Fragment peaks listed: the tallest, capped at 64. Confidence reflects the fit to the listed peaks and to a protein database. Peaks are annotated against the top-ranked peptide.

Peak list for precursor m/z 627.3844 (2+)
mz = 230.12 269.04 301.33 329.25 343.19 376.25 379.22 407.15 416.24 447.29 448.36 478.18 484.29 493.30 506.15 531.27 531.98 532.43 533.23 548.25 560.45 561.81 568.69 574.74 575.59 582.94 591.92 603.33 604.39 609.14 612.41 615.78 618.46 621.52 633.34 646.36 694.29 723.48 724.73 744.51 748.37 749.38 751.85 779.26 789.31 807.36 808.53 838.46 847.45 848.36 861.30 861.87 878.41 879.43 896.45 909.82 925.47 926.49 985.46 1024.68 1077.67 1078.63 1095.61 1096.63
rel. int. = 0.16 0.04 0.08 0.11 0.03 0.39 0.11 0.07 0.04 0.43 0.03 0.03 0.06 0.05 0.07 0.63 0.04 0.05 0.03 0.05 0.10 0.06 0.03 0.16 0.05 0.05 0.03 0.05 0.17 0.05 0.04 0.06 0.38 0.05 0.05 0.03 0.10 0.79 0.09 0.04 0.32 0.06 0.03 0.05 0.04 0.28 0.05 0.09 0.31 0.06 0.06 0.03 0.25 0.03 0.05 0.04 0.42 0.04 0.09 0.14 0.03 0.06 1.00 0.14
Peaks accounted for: 376.25 = y1, 447.29 = y2, 560.45 = y3, 723.48 = y4, 838.46 = y5, 925.47 = y6, 329.25 = b1, 416.24 = b2, 531.27 = b3, 694.29 = b4, 807.36 = b5, 878.41 = b6, 789.31 = b5-H2O, 301.33 = a1, 618.46 = p-H2O 2+, 448.36 = y2 M+1, 808.53 = b5 M+1, 879.43 = b6 M+1, 926.49 = y6 M+1
Sequences that fit:
1. [+229.1629]-VSDYLAK[+229.1629] (confidence 0.99)
Mods: a TMT 6/10/11-plex tag on the N-terminus and a TMT 6/10/11-plex tag on K7; Monoisotopic mass: 1252.7433 Da; Error: +8.7 ppm; Bonds covered: 6 of 6; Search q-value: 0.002; Protein: Aconitate hydratase A (acnA, P25516); Location: 476-482; Organism: Escherichia coli; Residues whose order the peaks leave open: none

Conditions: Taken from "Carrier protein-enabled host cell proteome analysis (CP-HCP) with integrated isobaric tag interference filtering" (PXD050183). The origin of the sample is Escherichia coli. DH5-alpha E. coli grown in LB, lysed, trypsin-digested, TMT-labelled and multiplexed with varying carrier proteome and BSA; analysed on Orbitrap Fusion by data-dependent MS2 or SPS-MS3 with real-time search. Experimental condition: strain: DH5-alpha; material: cell lysate digest; medium: LB broth. Digest: trypsin. The spectra come from Orbitrap Fusion, and fragmentation was by CID. Expect fragment mass errors of up to 0.5 m/z.